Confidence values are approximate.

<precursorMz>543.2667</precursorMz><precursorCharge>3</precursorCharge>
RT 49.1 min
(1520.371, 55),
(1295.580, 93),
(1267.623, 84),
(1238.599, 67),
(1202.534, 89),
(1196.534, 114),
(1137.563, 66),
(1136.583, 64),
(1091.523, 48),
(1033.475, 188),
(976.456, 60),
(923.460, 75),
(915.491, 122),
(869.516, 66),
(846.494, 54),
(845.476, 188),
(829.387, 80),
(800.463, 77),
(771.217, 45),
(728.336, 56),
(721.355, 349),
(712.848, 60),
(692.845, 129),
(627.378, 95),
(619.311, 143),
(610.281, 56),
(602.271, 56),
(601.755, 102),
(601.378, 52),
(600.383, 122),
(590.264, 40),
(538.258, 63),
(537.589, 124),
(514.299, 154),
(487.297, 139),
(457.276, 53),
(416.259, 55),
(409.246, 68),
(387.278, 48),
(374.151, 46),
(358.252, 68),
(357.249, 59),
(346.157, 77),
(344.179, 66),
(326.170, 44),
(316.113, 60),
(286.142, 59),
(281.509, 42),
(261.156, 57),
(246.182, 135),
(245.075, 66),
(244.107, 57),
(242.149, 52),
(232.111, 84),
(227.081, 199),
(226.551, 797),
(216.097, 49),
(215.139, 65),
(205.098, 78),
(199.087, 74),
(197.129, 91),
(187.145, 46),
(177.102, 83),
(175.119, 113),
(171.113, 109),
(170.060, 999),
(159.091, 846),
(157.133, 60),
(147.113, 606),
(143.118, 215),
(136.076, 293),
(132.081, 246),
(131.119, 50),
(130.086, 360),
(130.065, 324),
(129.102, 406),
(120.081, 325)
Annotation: immonium F = 120.081; y1-H2O = 129.102; y1-NH3 = 130.086; immonium Y = 136.076; y1 = 147.113; immonium W = 159.091; b2 = 244.107; y2 = 246.182; y3 = 409.246; prec-NH3 3+ = 537.589; b10-NH3 2+ = 601.755; b10 2+ = 610.281; y10 2+ = 619.311; y11 2+ = 692.845; y12-NH3 2+ = 712.848; y12 2+ = 721.355; y7 = 923.460; y9 = 1136.583; b10-NH3 = 1202.534
Leading candidate: WGFTNVNREDYVK (confidence 99%)
Elemental formula: C74H106N20O22
Calculated mass: 1626.7791 Da
Intensity explained: 39%
Backbone bonds with an ion: 8 of 12
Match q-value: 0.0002
Precursor neutral mass: 1626.778 Da
Order not shown by the fragments: N5-V6, N7-D10
Probably co-isolated: GLDEAIALQR [z=2] - b2 = 171.113; y1 = 175.119; b3 = 286.142; y3 = 416.259; y4 = 487.297; y5 = 600.383; y7 = 800.463; y8 = 915.491

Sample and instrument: Sample from Fomitopsis pinicola. The digest was prepared with trypsin. Which instrument? Orbitrap Exploris 480.